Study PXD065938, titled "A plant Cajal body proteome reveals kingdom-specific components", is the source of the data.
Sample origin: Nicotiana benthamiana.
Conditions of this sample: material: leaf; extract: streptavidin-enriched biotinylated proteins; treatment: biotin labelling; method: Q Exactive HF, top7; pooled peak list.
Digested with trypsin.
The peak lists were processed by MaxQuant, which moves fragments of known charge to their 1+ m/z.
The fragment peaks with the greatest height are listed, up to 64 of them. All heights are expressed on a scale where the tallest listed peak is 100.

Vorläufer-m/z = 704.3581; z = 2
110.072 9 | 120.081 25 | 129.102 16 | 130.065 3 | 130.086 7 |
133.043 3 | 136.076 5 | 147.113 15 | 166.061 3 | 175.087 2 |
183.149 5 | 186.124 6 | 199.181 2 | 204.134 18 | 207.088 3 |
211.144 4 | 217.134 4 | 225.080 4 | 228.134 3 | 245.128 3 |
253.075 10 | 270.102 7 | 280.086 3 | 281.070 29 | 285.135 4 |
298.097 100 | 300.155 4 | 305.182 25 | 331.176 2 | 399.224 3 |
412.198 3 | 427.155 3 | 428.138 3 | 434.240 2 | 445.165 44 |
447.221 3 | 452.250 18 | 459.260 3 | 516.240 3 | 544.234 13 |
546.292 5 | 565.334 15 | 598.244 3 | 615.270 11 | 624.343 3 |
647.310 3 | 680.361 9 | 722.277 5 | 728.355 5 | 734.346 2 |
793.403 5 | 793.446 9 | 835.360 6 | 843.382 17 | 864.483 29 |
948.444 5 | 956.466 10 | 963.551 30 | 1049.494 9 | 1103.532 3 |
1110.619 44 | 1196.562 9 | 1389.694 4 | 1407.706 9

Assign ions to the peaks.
[(147.113, "y1 +K"), (204.134, "y2 +G"), (305.182, "y3 +T"), (452.250, "y4 +F"), (565.334, "y5 +I"), (680.361, "y6 +D"), (793.446, "y7 +I"), (864.483, "y8 +A"), (963.551, "y9 +V"), (1110.619, "y10 +F"), (624.343, "y11^2 +H"), (298.097, "b2 +C[Carbamidomethyl]H"), (445.165, "b3 +F"), (544.234, "b4 +V"), (615.270, "b5 +A"), (728.355, "b6 +I"), (843.382, "b7 +D"), (956.466, "b8 +I"), (1103.532, "b9 +F"), (129.102, "y1-18"), (130.086, "y1-17"), (186.124, "y2-18"), (434.240, "y4-18"), (280.086, "b2-18"), (427.155, "b3-18"), (133.043, "a1"), (270.102, "a2"), (516.240, "a4"), (1407.706, "prec"), (285.135, "int HF"), (300.155, "int AID"), (399.224, "int VAID"), (110.072, "imm H"), (120.081, "imm F")]

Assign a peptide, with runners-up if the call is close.
C[Carbamidomethyl]HFVAIDIFTGK - confident